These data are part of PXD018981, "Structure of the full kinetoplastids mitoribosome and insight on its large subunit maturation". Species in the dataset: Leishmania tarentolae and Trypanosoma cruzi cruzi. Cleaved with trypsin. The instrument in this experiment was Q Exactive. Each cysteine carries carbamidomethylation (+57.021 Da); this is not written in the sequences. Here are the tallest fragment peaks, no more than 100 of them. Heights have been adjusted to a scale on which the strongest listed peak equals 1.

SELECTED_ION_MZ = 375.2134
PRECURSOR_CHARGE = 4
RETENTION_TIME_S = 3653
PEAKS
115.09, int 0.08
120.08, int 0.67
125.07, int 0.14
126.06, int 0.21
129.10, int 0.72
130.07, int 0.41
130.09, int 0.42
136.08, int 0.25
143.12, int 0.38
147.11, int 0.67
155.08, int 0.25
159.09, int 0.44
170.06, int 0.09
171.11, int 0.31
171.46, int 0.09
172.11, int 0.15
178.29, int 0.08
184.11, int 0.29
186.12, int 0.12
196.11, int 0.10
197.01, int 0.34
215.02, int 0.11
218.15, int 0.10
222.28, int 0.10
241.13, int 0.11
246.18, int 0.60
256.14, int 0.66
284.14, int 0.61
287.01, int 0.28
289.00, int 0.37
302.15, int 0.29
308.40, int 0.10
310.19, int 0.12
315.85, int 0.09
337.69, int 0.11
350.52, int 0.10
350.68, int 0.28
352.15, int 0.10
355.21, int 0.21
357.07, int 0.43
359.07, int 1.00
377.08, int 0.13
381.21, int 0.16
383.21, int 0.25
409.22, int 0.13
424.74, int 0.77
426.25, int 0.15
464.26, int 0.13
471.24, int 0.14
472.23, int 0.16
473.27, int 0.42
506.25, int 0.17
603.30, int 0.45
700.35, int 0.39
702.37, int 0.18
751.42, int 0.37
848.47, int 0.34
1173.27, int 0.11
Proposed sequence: VAPWVPPPRHDVK (almost certain)
Modified residues: none; Calculated mass: 1496.8252 Da; Precursor mass error: -0.5 ppm; Bond coverage: 6 of 12; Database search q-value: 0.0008
Matched peaks: y1-H2O (129.10); y1-NH3 (130.09); a2 (143.12); y1 (147.11); W immonium (159.09); b2 (171.11); y2 (246.18); y8³⁺ (315.85); int(PWV) (383.21); y7²⁺ (424.74); y8-H2O²⁺ (464.26); y8²⁺ (473.27); int(PRHD) (506.25); int(PPRHD) (603.30); int(PPPRHD) (700.35); int(PPRHDV) (702.37); y6 (751.42); y7 (848.47)